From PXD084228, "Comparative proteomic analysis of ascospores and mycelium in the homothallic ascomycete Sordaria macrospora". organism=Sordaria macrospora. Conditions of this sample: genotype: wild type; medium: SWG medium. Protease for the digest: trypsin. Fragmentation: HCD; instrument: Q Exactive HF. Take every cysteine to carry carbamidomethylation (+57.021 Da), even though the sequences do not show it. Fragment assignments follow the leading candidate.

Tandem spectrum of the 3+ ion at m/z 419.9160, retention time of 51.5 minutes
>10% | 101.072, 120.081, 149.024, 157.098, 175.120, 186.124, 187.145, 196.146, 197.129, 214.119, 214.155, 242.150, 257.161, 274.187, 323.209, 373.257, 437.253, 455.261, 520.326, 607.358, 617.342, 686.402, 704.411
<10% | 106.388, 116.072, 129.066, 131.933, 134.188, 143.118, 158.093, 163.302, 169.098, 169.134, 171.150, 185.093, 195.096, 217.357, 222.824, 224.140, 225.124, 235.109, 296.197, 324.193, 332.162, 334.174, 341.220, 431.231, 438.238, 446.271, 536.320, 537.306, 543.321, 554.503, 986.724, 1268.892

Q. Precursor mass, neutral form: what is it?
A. 1256.726 Da, found by subtracting 1.00728 from the m/z and multiplying the difference by 3.

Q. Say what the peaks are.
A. 175.120 -> y1, 274.187 -> y2, 373.257 -> y3, 520.326 -> y4, 607.358 -> y5, 704.411 -> y6, 242.150 -> b2, 341.220 -> b3, 455.261 -> b4, 158.093 -> y1-NH3, 257.161 -> y2-NH3, 686.402 -> y6-H2O, 224.140 -> b2-H2O, 225.124 -> b2-NH3, 323.209 -> b3-H2O, 324.193 -> b3-NH3, 437.253 -> b4-H2O, 438.238 -> b4-NH3, 536.320 -> b5-H2O, 537.306 -> b5-NH3, 101.072 -> a1, 214.155 -> a2, 157.098 -> internal PS-CO, 169.134 -> internal VP-CO, 185.093 -> internal PS, 186.124 -> internal VN-CO, 197.129 -> internal VP, 214.119 -> internal VN, 235.109 -> internal SF, 332.162 -> internal PSF, 431.231 -> internal VPSF, 120.081 -> immonium F

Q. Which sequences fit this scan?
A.
1. QIVNVPSFVVR (high)

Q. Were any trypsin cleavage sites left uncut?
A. No site was missed.

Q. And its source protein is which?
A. 40S ribosomal protein S9 (SMACR_05394, A0A8S8ZKU2), residues 137 to 147.